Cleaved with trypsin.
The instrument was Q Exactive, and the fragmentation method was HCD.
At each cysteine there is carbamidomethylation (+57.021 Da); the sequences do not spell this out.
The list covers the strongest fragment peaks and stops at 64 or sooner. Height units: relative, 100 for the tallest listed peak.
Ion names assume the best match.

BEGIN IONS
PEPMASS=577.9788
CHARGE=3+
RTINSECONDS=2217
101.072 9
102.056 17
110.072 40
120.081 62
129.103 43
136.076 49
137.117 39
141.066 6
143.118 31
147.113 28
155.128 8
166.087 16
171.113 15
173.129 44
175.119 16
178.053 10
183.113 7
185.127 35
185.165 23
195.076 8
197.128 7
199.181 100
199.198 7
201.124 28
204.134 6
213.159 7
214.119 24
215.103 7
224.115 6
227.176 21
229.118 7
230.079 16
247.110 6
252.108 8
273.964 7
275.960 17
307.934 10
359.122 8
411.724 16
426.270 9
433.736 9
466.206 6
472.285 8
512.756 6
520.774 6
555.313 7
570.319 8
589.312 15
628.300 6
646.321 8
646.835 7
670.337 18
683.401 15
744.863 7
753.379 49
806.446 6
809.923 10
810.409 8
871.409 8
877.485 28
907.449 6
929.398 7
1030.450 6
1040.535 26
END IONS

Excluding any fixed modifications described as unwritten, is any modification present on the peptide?
Yes. Mods: a heavy SILAC label on K9 and a heavy SILAC label on R15.

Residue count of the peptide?
A total of 15 residues.

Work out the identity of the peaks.
m/z 185.127: y1 +R[+10.0083]
m/z 426.270: y4 +VAA
m/z 670.337: y6 +DE
m/z 806.446: y7 +K[+8.0142]
m/z 877.485: y8 +A
m/z 1040.535: y9 +Y
m/z 520.774: y9(2+)
m/z 646.321: y11(2+) +NH
m/z 753.379: y13(2+) +DV
m/z 809.923: y14(2+) +I
m/z 227.176: b2 +LI
m/z 555.313: b5 +DVN
m/z 589.312: b10(2+)
m/z 744.863: y13-NH3(2+)
m/z 199.181: a2
m/z 466.206: int(DVNH)
m/z 102.056: imm. E
m/z 110.072: imm. H
m/z 136.076: imm. Y

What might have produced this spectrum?
  LIDVNHYAK[+8.0142]DEVAAR[+10.0083], very high

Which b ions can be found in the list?
b2, b5 and b10.